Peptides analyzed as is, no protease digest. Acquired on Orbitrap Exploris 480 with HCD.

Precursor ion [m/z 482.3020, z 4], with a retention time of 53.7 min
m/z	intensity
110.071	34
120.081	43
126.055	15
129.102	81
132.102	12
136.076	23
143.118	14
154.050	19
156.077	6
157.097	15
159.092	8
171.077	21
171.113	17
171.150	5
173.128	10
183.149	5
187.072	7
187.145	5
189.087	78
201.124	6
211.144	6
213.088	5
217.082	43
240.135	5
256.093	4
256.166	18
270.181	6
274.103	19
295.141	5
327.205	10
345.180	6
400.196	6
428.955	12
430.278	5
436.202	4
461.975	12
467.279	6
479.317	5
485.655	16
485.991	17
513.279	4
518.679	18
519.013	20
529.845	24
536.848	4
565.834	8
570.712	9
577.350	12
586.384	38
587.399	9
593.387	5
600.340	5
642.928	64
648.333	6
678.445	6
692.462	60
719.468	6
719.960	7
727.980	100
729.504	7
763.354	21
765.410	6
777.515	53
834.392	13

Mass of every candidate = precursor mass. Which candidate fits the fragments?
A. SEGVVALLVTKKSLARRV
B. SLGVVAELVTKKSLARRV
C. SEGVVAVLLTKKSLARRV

SEGVVAVLLTKKSLARRV, option C. Matched b and y ions: 11 for A, 3 for B and 14 for C.

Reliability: near certain
Peak assignments: 727.980 = y13++; 129.102 = internal GV-CO; 189.087 = a2+; 642.928 = y11++; 692.462 = y12++; 777.515 = y14++; 217.082 = b2+; 586.384 = y10++; 529.845 = y9++; 519.013 = y14+++ 13C; 274.103 = b3+; 518.679 = y14+++; 256.166 = internal GVV; 171.113 = internal VA; 485.991 = y13+++ 13C; 485.655 = y13+++; 157.097 = internal GV; 143.118 = internal VA-CO; 428.955 = y11+++; 461.975 = y12+++; 327.205 = internal GVVA; 173.128 = internal SL-CO; 570.712 = y16+++; 187.072 = internal EG; 719.468 = y13-NH3++; 270.181 = internal VVA; 201.124 = internal SL; 479.317 = y8++; 256.093 = b3-H2O+